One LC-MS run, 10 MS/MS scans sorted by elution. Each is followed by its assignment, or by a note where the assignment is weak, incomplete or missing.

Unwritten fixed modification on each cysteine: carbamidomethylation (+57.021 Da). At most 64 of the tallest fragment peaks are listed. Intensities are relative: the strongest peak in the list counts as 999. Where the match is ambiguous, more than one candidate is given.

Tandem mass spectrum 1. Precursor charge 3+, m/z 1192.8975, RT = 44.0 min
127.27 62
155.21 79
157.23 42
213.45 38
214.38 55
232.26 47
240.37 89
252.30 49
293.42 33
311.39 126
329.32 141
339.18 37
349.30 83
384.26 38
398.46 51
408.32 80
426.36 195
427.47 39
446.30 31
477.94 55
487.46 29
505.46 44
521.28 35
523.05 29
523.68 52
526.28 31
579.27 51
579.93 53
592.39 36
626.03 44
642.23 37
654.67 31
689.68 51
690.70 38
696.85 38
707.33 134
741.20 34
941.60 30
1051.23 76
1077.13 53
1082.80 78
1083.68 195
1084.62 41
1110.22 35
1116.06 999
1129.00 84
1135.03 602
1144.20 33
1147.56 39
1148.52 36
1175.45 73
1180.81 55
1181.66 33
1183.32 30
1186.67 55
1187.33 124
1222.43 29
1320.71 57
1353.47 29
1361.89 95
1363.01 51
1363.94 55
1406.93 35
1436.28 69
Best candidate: SSGPPPPSGSSGSEAAAGAAAPASQHPATGTGAVQTEAMK as its M+1 isotope
How sure: 90%
PTMs: none
Intensity explained: 33%
Annotated peaks: {"157.23": "b_2-H2O+", "232.26": "b_3+", "329.32": "b_4+", "349.30": "y_3+", "408.32": "b_5-H2O+", "426.36": "b_5+", "427.47": "b_5+ M+1", "505.46": "b_6-H2O+", "579.27": "y_5+", "707.33": "y_6+ or b_8+", "941.60": "y_19++", "1129.00": "y_38-H2O+++ or y_38-NH3+++", "1135.03": "y_38+++", "1361.89": "y_14+", "1363.01": "y_14+ M+1"}

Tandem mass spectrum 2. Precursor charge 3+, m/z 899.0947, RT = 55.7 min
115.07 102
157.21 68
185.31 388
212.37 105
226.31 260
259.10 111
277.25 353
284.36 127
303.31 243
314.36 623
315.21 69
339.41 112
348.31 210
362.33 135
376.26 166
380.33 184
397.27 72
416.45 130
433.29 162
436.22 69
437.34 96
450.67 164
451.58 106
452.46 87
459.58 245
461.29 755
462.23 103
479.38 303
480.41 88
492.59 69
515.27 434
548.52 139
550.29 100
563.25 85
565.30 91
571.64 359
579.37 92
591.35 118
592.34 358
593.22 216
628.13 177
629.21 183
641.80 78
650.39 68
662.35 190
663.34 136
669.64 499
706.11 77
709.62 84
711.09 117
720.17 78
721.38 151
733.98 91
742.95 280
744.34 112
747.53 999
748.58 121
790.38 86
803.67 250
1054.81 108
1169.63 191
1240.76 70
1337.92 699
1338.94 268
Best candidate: LEHVLPNPQLLCCDNTQNDANTK as its M+1 isotope
How sure: 85%
PTMs: only the fixed ones
Intensity explained: 29%
Species: Mus musculus
Annotated peaks: {"362.33": "y_3+", "380.33": "b_3+", "433.29": "y_4+", "461.29": "b_4-H2O+", "462.23": "b_4-H2O+ M+1", "479.38": "b_4+", "480.41": "b_4+ M+1", "515.27": "b_9++", "548.52": "y_5+", "571.64": "b_10++", "592.34": "b_5+", "628.13": "b_11++", "662.35": "y_6+", "790.38": "y_7+", "803.67": "b_7+"}

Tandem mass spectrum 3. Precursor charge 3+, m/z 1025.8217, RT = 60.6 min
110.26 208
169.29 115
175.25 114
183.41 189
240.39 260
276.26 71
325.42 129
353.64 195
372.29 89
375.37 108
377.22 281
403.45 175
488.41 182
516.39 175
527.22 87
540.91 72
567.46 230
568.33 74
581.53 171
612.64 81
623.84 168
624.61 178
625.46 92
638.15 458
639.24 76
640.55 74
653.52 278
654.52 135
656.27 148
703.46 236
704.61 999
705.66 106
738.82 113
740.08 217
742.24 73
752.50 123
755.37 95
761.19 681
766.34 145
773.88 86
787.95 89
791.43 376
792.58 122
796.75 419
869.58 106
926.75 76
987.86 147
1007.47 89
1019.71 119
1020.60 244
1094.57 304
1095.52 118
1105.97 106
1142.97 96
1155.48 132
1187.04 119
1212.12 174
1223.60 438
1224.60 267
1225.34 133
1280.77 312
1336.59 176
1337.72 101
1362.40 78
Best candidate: IPAAYHLVSQ(deam)GHMDAFLESSESPTETTR
How sure: 80%
Annotated peaks: {"110.26": "Imm-H", "175.25": "y_1+", "276.26": "y_2+", "377.22": "y_3+", "488.41": "y_4-H2O+ or a_5+", "516.39": "b_5+", "612.64": "y_11++ or b_17-H2O+++", "638.15": "b_12++", "653.52": "b_6+", "654.52": "b_6+ M+1", "704.61": "y_6+", "705.66": "y_6+ M+1", "742.24": "y_13++", "752.50": "b_14-H2O++", "761.19": "b_14++", "766.34": "b_7+", "787.95": "b_15-H2O++", "791.43": "y_7+", "792.58": "y_7+ M+1", "796.75": "b_15++", "1007.47": "y_9+", "1094.57": "y_10+", "1095.52": "y_10+ M+1", "1105.97": "y_20++", "1142.97": "b_21++", "1155.48": "y_21++", "1187.04": "b_22++", "1212.12": "y_22++", "1223.60": "y_11+", "1224.60": "y_11+ M+1", "1280.77": "y_23++", "1336.59": "y_12+", "1337.72": "y_12+ M+1", "1362.40": "y_24++"}

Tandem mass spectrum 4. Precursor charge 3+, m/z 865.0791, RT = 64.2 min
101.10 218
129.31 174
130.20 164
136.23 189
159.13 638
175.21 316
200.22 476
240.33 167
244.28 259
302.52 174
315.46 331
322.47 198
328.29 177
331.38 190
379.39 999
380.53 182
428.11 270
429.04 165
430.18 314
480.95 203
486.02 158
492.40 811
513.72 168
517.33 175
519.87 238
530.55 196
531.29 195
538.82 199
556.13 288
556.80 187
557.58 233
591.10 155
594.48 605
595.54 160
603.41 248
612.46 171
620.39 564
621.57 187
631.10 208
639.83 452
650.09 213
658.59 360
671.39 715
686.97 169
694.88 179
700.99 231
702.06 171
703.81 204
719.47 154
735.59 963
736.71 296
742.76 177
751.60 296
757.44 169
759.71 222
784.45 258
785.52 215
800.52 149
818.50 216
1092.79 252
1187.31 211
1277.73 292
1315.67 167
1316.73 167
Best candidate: YTEHSTVGLAQQWDQLDQLGM(ox)R as its M+1 isotope
How sure: 85%
PTMs: oxidation on M21
Intensity explained: 46%
Species: Mus musculus
Annotated peaks: {"136.23": "Imm-Y", "159.13": "Imm-W", "175.21": "y_1+", "379.39": "y_3+", "380.53": "y_3+ M+1", "492.40": "y_4+", "530.55": "b_10++", "531.29": "b_4+", "594.48": "b_11++", "603.41": "y_5-NH3+", "620.39": "y_5+", "621.57": "y_5+ M+1", "658.59": "b_12++", "703.81": "y_11++", "719.47": "b_6+", "735.59": "y_6+", "736.71": "y_6+ M+1", "751.60": "b_13++", "818.50": "b_7+", "1277.73": "y_10+", "1315.67": "b_12+", "1316.73": "b_12+ M+1"}

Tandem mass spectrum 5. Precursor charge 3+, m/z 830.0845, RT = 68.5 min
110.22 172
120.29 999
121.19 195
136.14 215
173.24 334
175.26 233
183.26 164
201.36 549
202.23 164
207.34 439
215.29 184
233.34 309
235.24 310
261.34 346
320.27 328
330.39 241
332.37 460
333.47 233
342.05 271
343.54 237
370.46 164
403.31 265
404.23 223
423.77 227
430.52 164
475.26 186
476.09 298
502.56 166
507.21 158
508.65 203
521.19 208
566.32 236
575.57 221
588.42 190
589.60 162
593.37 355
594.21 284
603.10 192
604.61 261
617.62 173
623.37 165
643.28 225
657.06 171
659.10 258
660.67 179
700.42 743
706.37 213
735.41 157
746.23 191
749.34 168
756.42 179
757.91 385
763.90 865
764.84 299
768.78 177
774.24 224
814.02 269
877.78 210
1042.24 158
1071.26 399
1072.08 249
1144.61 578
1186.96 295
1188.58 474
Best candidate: LSFGDTLQVQNVHGAFN(deam)ALGGADR
How sure: 80%
Other contenders: LSFGDTLQVQN(deam)VHGAFNALGGADR (prob. 10%)
Species: Mus musculus
Annotated peaks for the first candidate: {"110.22": "Imm-H", "120.29": "Imm-F", "173.24": "a_2+", "175.26": "y_1+", "183.26": "b_2-H2O+", "201.36": "b_2+", "320.27": "a_3+", "330.39": "b_3-H2O+ or y_7++", "475.26": "y_5+", "588.42": "y_6+", "643.28": "b_12-H2O++ or y_13++", "700.42": "y_14++", "749.34": "b_14++", "814.02": "y_16++", "1071.26": "y_21++", "1144.61": "y_22++"}

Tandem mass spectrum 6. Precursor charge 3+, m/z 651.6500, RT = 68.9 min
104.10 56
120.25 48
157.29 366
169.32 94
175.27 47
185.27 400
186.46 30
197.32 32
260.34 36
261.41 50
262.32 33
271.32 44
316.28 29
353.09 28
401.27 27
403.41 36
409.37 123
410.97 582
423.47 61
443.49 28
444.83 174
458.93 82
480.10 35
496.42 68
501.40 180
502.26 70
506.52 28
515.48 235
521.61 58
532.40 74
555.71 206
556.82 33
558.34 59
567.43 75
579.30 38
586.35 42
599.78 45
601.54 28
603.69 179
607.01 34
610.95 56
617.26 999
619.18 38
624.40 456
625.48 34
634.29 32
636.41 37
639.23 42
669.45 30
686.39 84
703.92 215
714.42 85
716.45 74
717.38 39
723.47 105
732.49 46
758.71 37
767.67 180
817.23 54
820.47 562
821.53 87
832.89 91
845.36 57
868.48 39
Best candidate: SSLSSAQADFNQLAELDR as its M+1 isotope
How sure: 80%
Other contenders: SSLSSAQADFNQ(deam)LAELDR (prob. 5%)
Species: Mus musculus
Annotated peaks for the first candidate: {"120.25": "Imm-F", "157.29": "y_1-H2O+ or b_2-H2O+", "260.34": "a_3+", "403.41": "y_3+", "515.48": "b_6-H2O+ or y_4-NH3+", "532.40": "y_4+", "603.69": "y_5+", "610.95": "y_10++", "714.42": "b_8-H2O+", "716.45": "y_6+", "717.38": "y_6+ M+1", "732.49": "b_8+", "832.89": "y_15++"}

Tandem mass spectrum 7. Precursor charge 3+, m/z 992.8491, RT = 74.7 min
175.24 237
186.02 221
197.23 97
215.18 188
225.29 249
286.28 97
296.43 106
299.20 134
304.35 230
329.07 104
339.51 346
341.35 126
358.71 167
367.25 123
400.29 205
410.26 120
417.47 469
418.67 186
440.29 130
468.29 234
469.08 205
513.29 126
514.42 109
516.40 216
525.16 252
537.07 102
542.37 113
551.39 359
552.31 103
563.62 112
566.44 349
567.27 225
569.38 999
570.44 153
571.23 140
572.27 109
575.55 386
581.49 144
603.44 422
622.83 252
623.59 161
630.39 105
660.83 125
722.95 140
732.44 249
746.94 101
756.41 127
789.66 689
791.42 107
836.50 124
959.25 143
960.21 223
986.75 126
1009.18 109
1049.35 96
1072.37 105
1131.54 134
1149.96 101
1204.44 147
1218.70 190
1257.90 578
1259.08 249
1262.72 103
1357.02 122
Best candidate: SHNTEPGLVLTLGQGDVGQLGLGESVLER as its M+1 isotope
How sure: 50%
Other contenders: SHNTEPGLVLTLGQ(deam)GDVGQLGLGESVLER (prob. 30%)
Annotated peaks for the first candidate: {"175.24": "y_1+", "197.23": "a_2+", "225.29": "b_2+", "286.28": "y_2-H2O+", "304.35": "y_2+", "339.51": "b_3+", "417.47": "y_3+", "440.29": "b_4+", "516.40": "y_4+", "525.16": "b_10++", "537.07": "y_10++", "551.39": "b_5-H2O+", "552.31": "b_5-H2O+ M+1", "569.38": "b_5+", "570.44": "b_5+ M+1", "575.55": "b_11++", "603.44": "y_5+", "660.83": "b_13++", "732.44": "y_6+", "789.66": "y_7+", "836.50": "b_8+", "986.75": "parent-H2O+++", "1009.18": "b_20++", "1149.96": "b_11+", "1204.44": "y_24++", "1257.90": "y_12+", "1259.08": "y_12+ M+1", "1262.72": "b_12+", "1357.02": "y_13+"}

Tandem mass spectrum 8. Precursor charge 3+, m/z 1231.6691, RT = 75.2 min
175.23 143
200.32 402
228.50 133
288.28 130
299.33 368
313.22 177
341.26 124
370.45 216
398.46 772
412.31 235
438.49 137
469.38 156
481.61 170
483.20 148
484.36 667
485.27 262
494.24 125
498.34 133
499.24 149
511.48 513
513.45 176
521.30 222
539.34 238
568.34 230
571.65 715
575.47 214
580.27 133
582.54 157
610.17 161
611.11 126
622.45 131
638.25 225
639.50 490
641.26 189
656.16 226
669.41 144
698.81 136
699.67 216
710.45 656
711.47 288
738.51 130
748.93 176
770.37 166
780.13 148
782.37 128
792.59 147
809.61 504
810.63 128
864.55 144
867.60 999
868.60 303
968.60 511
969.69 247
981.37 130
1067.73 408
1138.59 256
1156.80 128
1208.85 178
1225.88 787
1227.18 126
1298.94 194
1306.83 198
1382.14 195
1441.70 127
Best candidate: AQVVLQAVTAVQTANTPLSGTTVSESAVTPAQSPVLR as its M+1 isotope
How sure: 85%
PTMs: none
Intensity explained: 66%
Species: Mus musculus
Annotated peaks: {"175.23": "y_1+", "200.32": "b_2+", "288.28": "y_2+", "299.33": "b_3+", "370.45": "y_3-NH3+ or a_4+", "398.46": "b_4+", "484.36": "y_4+", "485.27": "y_4+ M+1", "511.48": "b_5+", "571.65": "y_5+", "622.45": "b_6-NH3+", "639.50": "b_6+", "699.67": "y_6+", "710.45": "b_7+", "711.47": "b_7+ M+1", "770.37": "y_7+", "792.59": "b_8-NH3+", "809.61": "b_8+", "810.63": "b_8+ M+1", "867.60": "y_8+", "868.60": "y_8+ M+1", "968.60": "y_9+", "969.69": "y_9+ M+1", "1067.73": "y_10+", "1138.59": "y_11+", "1156.80": "y_23++", "1208.85": "b_12+", "1225.88": "y_12+", "1306.83": "y_26++", "1441.70": "y_14+"}

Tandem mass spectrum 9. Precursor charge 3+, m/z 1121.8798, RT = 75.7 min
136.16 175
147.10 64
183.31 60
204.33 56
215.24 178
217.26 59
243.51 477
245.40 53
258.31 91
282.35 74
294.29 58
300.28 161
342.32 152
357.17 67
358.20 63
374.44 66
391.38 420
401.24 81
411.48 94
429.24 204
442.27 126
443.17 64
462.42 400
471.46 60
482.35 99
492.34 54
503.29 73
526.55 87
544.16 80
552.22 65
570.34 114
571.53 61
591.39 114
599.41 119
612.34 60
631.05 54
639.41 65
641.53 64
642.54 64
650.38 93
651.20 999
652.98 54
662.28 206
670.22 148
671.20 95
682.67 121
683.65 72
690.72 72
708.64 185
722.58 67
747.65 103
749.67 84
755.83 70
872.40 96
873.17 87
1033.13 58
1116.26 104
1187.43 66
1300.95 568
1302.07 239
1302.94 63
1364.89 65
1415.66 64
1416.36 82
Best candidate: IEVEQALAHPYLEQYYDPSDEPIAEAPFK as its M+1 isotope
How sure: 90%
PTMs: none
Intensity explained: 61%
Species: Mus musculus
Annotated peaks: {"136.16": "Imm-Y", "147.10": "y_1+", "215.24": "a_2+", "243.51": "b_2+", "294.29": "y_2+", "300.28": "b_5++", "342.32": "b_3+", "374.44": "y_3-NH3+", "391.38": "y_3+", "462.42": "y_4+", "471.46": "b_4+", "591.39": "y_5+", "599.41": "b_5+", "651.20": "y_12++", "662.28": "y_6+", "670.22": "b_6+", "708.64": "y_13++", "747.65": "b_13++", "872.40": "y_8+", "1300.95": "y_12+", "1302.07": "y_12+ M+1", "1364.89": "b_12+", "1415.66": "y_13+"}

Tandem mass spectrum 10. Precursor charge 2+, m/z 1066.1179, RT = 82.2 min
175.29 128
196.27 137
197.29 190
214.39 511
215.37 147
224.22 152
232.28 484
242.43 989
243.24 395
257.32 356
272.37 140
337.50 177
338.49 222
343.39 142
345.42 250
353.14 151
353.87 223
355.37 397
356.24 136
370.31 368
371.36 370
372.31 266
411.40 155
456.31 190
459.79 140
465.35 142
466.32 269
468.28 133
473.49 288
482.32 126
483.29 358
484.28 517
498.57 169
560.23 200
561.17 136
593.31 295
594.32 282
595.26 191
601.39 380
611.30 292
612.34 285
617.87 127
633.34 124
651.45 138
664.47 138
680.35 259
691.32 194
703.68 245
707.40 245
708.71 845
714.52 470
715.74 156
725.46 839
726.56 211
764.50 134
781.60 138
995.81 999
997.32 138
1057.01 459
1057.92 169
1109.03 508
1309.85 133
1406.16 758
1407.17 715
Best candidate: QIIQQNPSLLPALLQQIGR as its M+1 isotope
How sure: 30%
Other contenders: QIIQQN(deam)PSLLPALLQQIGR (prob. 10%); Q(deam)IIQQNPSLLPALLQQIGR (prob. 5%)
Annotated peaks for the first candidate: {"175.29": "y_1+", "214.39": "a_2+ or y_2-H2O+", "224.22": "b_2-H2O+", "232.28": "y_2+", "242.43": "b_2+", "337.50": "b_3-H2O+", "338.49": "b_3-NH3+", "345.42": "y_3+", "355.37": "b_3+", "356.24": "b_3+ M+1", "456.31": "y_4-NH3+", "465.35": "b_4-H2O+", "466.32": "b_4-NH3+", "473.49": "y_4+", "483.29": "b_4+", "498.57": "y_9++", "593.31": "b_5-H2O+", "601.39": "y_5+", "611.30": "b_5+", "703.68": "y_13++", "707.40": "b_6-H2O+", "714.52": "y_6+", "725.46": "b_6+", "726.56": "b_6+ M+1", "995.81": "y_9+", "1057.01": "parent-H2O++", "1109.03": "y_10+", "1406.16": "y_13+", "1407.17": "y_13+ M+1"}

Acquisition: Species of origin: Mus musculus. The study profiles the retinal proteome of three inherited retinal degeneration mouse models (rd10, RhoP23H/WT and Rpe65 knockout) against age- and sex-matched wild-type mice to find shared disease pathways and drug targets in retinitis pigmentosa. Cohorts were raised at two institutions and measured in three facilities with data-dependent or data-independent acquisition. The runs here are P23H heterozygous retinas from one data-dependent acquisition cohort. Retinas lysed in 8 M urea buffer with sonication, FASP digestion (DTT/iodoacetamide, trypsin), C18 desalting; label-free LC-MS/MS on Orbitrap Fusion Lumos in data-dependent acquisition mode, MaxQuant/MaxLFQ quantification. Conditions of this sample: material: retina; genotype: RhoP23H/WT heterozygous; health: retinitis pigmentosa model (autosomal dominant). The protease here was trypsin. Which instrument and fragmentation? Orbitrap Fusion Lumos and HCD. Expect fragment mass errors of up to 0.5 m/z.